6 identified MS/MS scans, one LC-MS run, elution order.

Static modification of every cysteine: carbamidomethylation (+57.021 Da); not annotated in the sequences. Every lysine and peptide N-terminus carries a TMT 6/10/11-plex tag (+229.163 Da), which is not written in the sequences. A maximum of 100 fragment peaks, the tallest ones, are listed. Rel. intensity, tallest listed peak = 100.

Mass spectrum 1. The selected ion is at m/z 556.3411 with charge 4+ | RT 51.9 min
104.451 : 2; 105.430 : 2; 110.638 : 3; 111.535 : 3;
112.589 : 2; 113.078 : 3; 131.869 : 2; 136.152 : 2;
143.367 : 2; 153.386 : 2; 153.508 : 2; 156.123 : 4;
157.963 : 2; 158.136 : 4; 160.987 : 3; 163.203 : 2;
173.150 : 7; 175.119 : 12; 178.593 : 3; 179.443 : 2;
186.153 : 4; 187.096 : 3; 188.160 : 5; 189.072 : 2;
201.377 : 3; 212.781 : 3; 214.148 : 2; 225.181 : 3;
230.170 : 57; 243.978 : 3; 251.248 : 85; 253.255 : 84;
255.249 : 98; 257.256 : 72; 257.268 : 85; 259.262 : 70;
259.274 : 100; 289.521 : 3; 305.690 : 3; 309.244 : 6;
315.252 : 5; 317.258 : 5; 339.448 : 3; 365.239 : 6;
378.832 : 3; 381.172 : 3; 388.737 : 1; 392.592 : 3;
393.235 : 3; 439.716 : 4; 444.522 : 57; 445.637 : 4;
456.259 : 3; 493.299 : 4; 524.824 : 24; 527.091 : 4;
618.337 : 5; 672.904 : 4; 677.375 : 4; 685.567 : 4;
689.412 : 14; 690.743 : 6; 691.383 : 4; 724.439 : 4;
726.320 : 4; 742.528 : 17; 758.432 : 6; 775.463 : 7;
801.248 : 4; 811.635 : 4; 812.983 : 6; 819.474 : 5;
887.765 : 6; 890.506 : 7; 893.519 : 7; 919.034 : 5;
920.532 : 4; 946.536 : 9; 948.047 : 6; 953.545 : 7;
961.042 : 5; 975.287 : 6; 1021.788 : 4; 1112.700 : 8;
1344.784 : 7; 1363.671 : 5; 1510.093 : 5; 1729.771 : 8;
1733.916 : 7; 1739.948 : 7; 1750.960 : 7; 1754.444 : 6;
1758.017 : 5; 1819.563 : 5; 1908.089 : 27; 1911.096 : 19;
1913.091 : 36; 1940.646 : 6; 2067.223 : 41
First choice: YGAKPKDENKR, 90%
Molecular formula: C88[13C]16H172N22[15N]4O26; Order not fixed by the main ion series: G2-K4, P5-K6, E8-K10
Labelled peaks: 175.119 -> y1 | 775.463 -> y4 | 890.506 -> y5 | 1344.784 -> y7 | 672.904 -> y7++ | 393.235 -> b1 | 724.439 -> b7++ | 758.432 -> y4-NH3 | 365.239 -> a1 | 493.299 -> a3 | 230.170 -> intact tag

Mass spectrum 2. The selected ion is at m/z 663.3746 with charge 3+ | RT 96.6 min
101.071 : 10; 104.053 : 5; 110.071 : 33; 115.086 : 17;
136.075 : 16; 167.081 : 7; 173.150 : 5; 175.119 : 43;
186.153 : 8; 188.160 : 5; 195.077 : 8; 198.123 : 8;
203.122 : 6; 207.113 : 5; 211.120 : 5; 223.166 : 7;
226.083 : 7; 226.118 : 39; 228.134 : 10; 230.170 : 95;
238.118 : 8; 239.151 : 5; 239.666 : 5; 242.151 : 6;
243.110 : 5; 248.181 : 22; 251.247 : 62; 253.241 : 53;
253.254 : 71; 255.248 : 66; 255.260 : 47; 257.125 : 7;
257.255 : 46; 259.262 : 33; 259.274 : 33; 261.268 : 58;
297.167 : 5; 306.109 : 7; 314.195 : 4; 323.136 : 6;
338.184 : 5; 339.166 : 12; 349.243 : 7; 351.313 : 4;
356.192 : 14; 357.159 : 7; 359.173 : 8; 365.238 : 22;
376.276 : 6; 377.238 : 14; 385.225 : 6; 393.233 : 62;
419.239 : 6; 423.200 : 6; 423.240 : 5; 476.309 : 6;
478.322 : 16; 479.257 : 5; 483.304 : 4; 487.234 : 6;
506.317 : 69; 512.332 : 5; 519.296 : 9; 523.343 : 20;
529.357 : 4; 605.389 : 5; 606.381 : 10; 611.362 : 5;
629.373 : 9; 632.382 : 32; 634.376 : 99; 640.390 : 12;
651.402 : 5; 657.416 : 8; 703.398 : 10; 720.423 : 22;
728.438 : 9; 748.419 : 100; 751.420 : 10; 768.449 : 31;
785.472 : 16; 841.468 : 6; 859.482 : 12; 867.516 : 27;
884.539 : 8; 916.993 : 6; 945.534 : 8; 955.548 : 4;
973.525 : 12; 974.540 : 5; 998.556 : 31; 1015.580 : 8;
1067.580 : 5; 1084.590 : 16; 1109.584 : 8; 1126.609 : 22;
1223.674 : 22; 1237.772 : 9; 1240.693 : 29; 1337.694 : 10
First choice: YIQNPQMVQQVVRR, 99%
Molecular formula: C84[13C]4H147N26[15N]O23S; Order not fixed by the main ion series: P5-Q6, V11-R13
Labelled peaks: 175.119 -> y1 | 529.357 -> y4 | 657.416 -> y5 | 785.472 -> y6 | 884.539 -> y7 | 1015.580 -> y8 | 1240.693 -> y10 | 393.233 -> b1 | 506.317 -> b2 | 634.376 -> b3 | 748.419 -> b4 | 973.525 -> b6 | 314.195 -> y2-NH3 | 512.332 -> y4-NH3 | 640.390 -> y5-NH3 | 768.449 -> y6-NH3 | 867.516 -> y7-NH3 | 998.556 -> y8-NH3 | 1126.609 -> y9-NH3 | 1223.674 -> y10-NH3 | 365.238 -> a1 | 478.322 -> a2 | 606.381 -> a3 | 720.423 -> a4 | 945.534 -> a6 | 356.192 -> int(IQN) | 357.159 -> int(PQM) | 359.173 -> int(QMV) | 483.304 -> int(QVVR) | 487.234 -> int(QMVQ) | 101.071 -> imm Q | 104.053 -> imm M | 136.075 -> imm Y | 230.170 -> intact tag

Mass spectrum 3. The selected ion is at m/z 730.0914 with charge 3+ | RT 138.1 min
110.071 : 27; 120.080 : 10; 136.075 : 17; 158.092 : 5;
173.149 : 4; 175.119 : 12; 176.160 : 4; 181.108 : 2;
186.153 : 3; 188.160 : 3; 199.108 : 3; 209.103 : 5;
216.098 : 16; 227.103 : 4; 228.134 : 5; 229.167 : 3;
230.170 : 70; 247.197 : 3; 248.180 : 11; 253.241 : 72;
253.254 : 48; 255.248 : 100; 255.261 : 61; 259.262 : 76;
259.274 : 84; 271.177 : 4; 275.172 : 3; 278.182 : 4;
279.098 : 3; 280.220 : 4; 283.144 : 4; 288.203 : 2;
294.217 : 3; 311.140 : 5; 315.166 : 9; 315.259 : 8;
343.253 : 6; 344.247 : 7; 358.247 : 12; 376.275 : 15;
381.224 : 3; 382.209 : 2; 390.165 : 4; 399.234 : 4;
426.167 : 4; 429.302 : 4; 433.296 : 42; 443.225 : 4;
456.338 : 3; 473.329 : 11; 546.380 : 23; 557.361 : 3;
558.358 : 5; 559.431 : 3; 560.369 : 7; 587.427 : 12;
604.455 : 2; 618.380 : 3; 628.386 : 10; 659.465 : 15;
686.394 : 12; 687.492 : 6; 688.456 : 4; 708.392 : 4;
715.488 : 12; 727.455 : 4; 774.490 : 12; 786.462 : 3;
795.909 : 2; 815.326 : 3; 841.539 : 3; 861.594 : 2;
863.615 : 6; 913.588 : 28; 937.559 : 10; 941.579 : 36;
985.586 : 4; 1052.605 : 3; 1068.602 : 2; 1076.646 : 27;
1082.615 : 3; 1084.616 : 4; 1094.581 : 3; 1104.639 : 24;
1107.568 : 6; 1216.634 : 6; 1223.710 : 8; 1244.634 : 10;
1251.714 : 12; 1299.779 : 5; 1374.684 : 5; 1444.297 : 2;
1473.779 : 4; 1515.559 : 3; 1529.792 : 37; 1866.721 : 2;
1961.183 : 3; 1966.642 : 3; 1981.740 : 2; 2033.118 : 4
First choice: KQPEYFYDLIGK, 99%
Molecular formula: C96[13C]12H165N18[15N]3O26; Order not fixed by the main ion series: P3-E4
Labelled peaks: 376.275 -> y1 | 433.296 -> y2 | 546.380 -> y3 | 659.465 -> y4 | 774.490 -> y5 | 937.559 -> y6 | 1084.616 -> y7 | 1473.779 -> y10 | 587.427 -> b1 | 294.217 -> b1++ | 715.488 -> b2 | 358.247 -> b2++ | 941.579 -> b4 | 1104.639 -> b5 | 1251.714 -> b6 | 1529.792 -> b8 | 559.431 -> a1 | 687.492 -> a2 | 913.588 -> a4 | 1076.646 -> a5 | 1223.710 -> a6 | 390.165 -> int(PEY) | 426.167 -> int(FYD) | 815.326 -> int(PEYFYD) | 120.080 -> imm F | 136.075 -> imm Y | 230.170 -> intact tag

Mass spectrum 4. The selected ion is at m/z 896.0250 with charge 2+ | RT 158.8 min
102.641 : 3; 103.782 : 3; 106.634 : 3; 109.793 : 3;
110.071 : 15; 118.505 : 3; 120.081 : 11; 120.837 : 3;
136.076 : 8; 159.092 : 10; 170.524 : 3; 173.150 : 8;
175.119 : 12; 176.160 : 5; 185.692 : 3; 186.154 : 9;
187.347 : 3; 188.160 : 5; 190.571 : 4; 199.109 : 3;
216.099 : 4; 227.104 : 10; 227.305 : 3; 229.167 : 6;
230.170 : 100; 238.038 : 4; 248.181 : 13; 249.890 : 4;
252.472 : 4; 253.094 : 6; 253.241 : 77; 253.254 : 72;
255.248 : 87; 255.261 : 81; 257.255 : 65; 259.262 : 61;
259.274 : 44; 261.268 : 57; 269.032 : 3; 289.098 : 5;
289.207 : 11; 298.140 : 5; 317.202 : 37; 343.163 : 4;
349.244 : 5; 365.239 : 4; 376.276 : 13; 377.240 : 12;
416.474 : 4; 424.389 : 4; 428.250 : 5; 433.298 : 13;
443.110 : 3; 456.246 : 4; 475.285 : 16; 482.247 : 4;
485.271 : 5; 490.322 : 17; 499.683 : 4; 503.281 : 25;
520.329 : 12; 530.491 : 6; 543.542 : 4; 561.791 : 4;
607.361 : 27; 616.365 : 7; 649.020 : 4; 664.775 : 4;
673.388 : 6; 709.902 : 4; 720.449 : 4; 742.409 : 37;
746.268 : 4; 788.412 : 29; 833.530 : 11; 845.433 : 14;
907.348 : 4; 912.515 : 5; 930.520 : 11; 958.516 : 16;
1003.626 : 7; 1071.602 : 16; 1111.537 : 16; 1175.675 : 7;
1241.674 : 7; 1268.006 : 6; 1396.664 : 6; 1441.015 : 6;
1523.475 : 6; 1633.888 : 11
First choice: SWLGDGLLISSGK, 99%
Molecular formula: C76[13C]8H137N17[15N]2O23; Order not fixed by the main ion series: none
Labelled peaks: 376.276 -> y1 | 433.298 -> y2 | 520.329 -> y3 | 607.361 -> y4 | 720.449 -> y5 | 833.530 -> y6 | 1003.626 -> y8 | 1175.675 -> y10 | 317.202 -> b1 | 503.281 -> b2 | 616.365 -> b3 | 673.388 -> b4 | 788.412 -> b5 | 845.433 -> b6 | 958.516 -> b7 | 1071.602 -> b8 | 485.271 -> b2-H2O | 289.207 -> a1 | 475.285 -> a2 | 930.520 -> a7 | 343.163 -> int(LGDG) | 159.092 -> imm W | 230.170 -> intact tag

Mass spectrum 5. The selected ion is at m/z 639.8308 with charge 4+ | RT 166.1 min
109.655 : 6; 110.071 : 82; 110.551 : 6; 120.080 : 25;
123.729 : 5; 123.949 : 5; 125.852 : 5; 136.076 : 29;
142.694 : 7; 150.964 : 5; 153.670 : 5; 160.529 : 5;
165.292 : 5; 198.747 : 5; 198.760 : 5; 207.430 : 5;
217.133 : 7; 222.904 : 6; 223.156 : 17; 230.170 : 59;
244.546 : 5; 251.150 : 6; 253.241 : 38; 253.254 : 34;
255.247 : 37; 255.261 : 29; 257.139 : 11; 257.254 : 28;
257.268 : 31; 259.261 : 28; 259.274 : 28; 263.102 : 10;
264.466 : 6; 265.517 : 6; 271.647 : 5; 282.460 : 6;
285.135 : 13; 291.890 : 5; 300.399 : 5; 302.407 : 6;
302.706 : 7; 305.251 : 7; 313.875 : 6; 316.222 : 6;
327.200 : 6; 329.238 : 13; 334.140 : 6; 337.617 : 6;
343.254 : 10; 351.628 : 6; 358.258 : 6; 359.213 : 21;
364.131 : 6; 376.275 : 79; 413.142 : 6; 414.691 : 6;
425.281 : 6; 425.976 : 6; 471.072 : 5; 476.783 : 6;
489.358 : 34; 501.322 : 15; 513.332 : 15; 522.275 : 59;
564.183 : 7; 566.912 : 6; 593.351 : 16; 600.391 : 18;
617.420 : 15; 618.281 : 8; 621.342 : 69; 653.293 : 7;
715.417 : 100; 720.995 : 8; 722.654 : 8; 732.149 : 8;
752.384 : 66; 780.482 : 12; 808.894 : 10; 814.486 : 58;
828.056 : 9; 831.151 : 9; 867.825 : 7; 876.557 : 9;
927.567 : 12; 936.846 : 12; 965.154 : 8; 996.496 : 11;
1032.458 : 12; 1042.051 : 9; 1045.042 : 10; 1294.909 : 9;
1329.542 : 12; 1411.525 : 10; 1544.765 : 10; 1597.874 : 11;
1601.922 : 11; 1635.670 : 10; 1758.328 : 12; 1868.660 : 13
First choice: EYVMPFFHLFDAETSHK, 90%
Molecular formula: C115[13C]8H176N24[15N]2O31S; Order not fixed by the main ion series: P5-F6, F7-S15
Labelled peaks: 376.275 -> y1 | 513.332 -> y2 | 359.213 -> b1 | 522.275 -> b2 | 621.342 -> b3 | 752.384 -> b4 | 996.496 -> b6 | 593.351 -> a3 | 334.140 -> int(FDA) | 110.071 -> imm H | 120.080 -> imm F | 136.076 -> imm Y | 230.170 -> intact tag
Likely also present: LSAVDVLNVYQIK, 3+, precursor 640.72. Ions: 489.358 -> y2 | 501.322 -> b3 | 600.391 -> b4 | 617.420 -> y3 | 715.417 -> b5 | 780.482 -> y4 | 814.486 -> b6 | 927.567 -> b7

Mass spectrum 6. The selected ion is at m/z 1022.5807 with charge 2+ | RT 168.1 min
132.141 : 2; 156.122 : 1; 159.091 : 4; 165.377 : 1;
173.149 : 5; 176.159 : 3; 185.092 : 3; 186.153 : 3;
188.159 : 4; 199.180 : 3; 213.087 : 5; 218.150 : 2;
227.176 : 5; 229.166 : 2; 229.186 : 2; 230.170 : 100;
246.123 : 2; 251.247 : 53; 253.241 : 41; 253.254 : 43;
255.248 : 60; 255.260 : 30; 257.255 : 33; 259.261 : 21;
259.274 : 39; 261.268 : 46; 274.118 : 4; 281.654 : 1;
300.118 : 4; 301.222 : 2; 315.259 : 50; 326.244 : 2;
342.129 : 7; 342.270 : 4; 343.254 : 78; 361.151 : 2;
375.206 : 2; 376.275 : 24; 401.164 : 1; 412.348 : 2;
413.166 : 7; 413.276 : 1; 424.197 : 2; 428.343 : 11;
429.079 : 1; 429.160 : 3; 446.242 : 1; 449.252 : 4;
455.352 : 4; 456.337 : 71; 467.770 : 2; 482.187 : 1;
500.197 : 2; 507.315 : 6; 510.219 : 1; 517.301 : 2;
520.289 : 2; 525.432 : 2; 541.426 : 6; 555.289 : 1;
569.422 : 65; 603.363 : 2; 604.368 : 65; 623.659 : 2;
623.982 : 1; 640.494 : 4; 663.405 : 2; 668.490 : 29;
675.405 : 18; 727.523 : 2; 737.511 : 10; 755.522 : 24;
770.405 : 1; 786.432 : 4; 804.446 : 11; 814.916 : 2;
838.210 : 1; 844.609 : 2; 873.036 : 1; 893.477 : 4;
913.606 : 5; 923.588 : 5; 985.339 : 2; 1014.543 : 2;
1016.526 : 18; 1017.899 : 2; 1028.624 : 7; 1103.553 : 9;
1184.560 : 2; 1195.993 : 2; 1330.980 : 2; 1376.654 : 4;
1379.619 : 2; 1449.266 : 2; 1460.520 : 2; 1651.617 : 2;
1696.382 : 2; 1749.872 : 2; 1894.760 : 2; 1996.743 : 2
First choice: IILVSWSPDEAPMK, 99%
Molecular formula: C89[13C]8H156N18[15N]2O25S; Order not fixed by the main ion series: P8-D9
Labelled peaks: 376.275 -> y1 | 507.315 -> y2 | 604.368 -> y3 | 675.405 -> y4 | 804.446 -> y5 | 1016.526 -> y7 | 1103.553 -> y8 | 343.254 -> b1 | 456.337 -> b2 | 569.422 -> b3 | 668.490 -> b4 | 755.522 -> b5 | 1028.624 -> b7 | 786.432 -> y5-H2O | 737.511 -> b5-H2O | 923.588 -> b6-H2O | 315.259 -> a1 | 428.343 -> a2 | 541.426 -> a3 | 640.494 -> a4 | 727.523 -> a5 | 185.092 -> int(SP) | 199.180 -> int(IL-CO) | 213.087 -> int(PD) | 227.176 -> int(IL) | 246.123 -> int(SW-CO) | 274.118 -> int(SW) | 300.118 -> int(SPD) | 326.244 -> int(ILV) | 342.129 -> int(PDE) | 361.151 -> int(SWS) | 413.166 -> int(PDEA) | 413.276 -> int(ILVS) | 429.160 -> int(SPDE) | 510.219 -> int(PDEAP) | 159.091 -> imm W | 230.170 -> intact tag

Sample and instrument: The material is from Mytilus galloprovincialis. Sample conditions: material: oocytes; multiplexed conditions: seawater control, DMSO 1.5 M, ethylene glycol 1.5 M, each cryoprotectant with flash freezing or monitored slow freezing; fraction: 7. The digesting enzyme was trypsin. The data come from LTQ Orbitrap Elite.